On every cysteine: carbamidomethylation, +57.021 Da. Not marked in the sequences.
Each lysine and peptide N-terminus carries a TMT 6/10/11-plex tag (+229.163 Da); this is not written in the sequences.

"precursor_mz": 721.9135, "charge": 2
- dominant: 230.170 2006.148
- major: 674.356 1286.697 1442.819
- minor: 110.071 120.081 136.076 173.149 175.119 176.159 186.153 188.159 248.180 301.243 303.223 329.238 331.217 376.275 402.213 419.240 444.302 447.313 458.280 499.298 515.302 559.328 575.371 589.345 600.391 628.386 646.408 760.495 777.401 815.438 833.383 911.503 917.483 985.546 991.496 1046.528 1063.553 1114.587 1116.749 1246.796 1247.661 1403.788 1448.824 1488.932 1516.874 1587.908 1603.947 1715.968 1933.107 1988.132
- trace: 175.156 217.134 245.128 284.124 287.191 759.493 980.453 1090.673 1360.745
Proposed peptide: VEGLPEGIPFR
Confidence in the match: 99%
PTMs: only the fixed ones
Formula: C64[13C]4H108N15[15N]O18
Monoisotopic mass: 1441.8132 Da
Precursor mass error: -0.5 ppm
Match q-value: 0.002
From protein: General transcription factor II-I (GTF2I, P78347)
Taxon: Homo sapiens
Order not fixed by the main ion series: P5-E6, P9-F10
Assignments:
ion	m/z
cleaved tag	230.170
parent	1442.819
imm(F)	120.081
y1	175.119
b4	628.386
y3-NH3	402.213
b7	911.503
y5	589.345
b3	515.302
y9	985.546
y7	815.438
b1	329.238
a1	301.243
y3	419.240
a4	600.391
y10	1114.587
b2	458.280

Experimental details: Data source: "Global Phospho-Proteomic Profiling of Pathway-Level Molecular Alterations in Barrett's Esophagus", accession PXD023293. The biological source of the sample is Homo sapiens. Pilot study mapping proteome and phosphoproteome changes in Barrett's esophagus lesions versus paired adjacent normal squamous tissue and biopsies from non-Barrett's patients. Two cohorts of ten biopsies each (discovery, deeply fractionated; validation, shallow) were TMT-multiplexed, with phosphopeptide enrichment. Recorded for this sample: material: esophageal biopsy; multiplexed: Barrett's esophagus, paired adjacent normal and non-Barrett's control biopsies. Enzyme used for proteolysis: trypsin. Instrument: Q Exactive HF-X. Note that fragments of known charge are reported as if singly charged.